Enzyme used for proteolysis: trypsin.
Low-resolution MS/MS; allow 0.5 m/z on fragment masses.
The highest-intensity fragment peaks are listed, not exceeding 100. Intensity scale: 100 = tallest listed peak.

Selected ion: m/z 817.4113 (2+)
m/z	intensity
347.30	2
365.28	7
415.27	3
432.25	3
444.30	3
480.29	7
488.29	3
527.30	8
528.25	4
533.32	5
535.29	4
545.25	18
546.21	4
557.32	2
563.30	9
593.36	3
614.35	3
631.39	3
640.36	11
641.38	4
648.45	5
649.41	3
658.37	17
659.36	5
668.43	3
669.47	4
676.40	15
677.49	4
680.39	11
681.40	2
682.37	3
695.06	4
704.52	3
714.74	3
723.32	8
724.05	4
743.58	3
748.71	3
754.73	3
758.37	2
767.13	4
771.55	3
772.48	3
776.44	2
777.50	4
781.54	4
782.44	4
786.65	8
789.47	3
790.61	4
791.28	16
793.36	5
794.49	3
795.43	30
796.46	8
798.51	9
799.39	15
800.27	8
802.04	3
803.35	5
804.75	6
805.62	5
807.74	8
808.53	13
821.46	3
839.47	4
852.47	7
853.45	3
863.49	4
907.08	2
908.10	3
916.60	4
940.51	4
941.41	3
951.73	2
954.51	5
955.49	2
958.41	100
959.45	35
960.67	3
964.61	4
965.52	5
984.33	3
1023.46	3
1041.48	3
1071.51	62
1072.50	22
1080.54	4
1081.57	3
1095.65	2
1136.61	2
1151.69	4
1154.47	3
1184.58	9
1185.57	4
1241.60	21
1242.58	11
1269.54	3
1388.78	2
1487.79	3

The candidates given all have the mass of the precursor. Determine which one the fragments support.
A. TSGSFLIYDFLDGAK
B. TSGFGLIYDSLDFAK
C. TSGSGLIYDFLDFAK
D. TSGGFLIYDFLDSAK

Candidate B. Count the b and y ions that match: 10 for A, 21 for B, 11 for C and 15 for D.

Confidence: 99%
Peak assignments:
  480.29 y4
  593.36 y5
  680.39 y6
  795.43 y7
  958.41 y8
  1071.51 y9
  1184.58 y10
  1241.60 y11
  1388.78 y12
  563.30 b6
  676.40 b7
  839.47 b8
  954.51 b9
  1041.48 b10
  1269.54 b12
  1487.79 b14
  347.30 y3-H2O
  940.51 y8-H2O
  432.25 b5-H2O
  545.25 b6-H2O
  658.37 b7-H2O
  821.46 b8-H2O
  1023.46 b10-H2O
  1136.61 b11-H2O
  535.29 a6
  808.53 p-H2O^2+
  546.21 b6-H2O isotope
  659.36 b7-H2O isotope
  677.49 b7 isotope
  681.40 y6 isotope
  796.46 y7 isotope
  955.49 b9 isotope
  959.45 y8 isotope
  1072.50 y9 isotope
  1185.57 y10 isotope
  1242.58 y11 isotope